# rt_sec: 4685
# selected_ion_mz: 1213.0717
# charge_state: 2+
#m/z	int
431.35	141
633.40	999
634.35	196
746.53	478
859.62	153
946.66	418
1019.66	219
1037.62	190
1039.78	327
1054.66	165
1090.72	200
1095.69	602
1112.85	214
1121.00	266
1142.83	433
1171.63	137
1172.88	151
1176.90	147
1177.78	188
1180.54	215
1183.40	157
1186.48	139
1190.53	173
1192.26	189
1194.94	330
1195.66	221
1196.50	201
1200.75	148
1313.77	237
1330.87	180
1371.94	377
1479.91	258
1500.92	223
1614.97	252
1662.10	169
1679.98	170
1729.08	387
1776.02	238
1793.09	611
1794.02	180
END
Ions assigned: no assignments
Peptide candidates: no peptide assigned
Observed mass: 2424.129 Da

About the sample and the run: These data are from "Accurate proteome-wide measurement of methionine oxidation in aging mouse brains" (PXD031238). This one is from Mus musculus. Sample conditions: strain: C57BL/6; material: brain cortex. Digested with trypsin. Instrument used: Orbitrap Fusion Lumos. Fragmentation used: CID. Fragments were measured at unit resolution, so match them within 0.5 m/z.